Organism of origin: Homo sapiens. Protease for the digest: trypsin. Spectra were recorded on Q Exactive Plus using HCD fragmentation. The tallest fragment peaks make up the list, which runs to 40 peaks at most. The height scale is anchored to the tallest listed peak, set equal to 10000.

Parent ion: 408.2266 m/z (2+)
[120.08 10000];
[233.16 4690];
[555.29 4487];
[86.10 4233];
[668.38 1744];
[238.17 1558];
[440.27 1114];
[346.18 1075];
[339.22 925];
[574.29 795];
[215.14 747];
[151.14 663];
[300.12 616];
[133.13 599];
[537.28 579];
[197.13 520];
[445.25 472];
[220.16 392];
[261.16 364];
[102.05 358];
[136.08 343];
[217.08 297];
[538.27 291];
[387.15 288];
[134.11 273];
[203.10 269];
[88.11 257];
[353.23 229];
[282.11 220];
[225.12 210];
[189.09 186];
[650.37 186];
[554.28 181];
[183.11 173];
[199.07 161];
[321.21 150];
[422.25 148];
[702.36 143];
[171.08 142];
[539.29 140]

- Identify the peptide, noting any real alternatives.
  FIDTTSK(+4.03)
Estimated probability: 99%
Other possibilities: nothing close

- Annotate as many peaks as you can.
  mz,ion
151.14,y1
238.17,y2
339.22,y3
440.27,y4
555.29,y5
668.38,y6
261.16,b2
133.13,y1-H2O
134.11,y1-NH3
220.16,y2-H2O
321.21,y3-H2O
422.25,y4-H2O
537.28,y5-H2O
650.37,y6-H2O
233.16,a2
171.08,int. TS-H2O
189.09,int. TS
199.07,int. DT-H2O
203.10,int. TT
217.08,int. DT
86.10,imm L/I
120.08,imm F

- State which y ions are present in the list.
  y1, y2, y3, y4, y5 and y6.

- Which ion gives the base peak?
  The peak at m/z 120.08 is the ion imm F, which here means the immonium ion of phenylalanine.

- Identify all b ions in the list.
  b2.

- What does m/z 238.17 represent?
  The peak at m/z 238.17 comes from y2, that is, the last 2 residues (SK), charge 1+.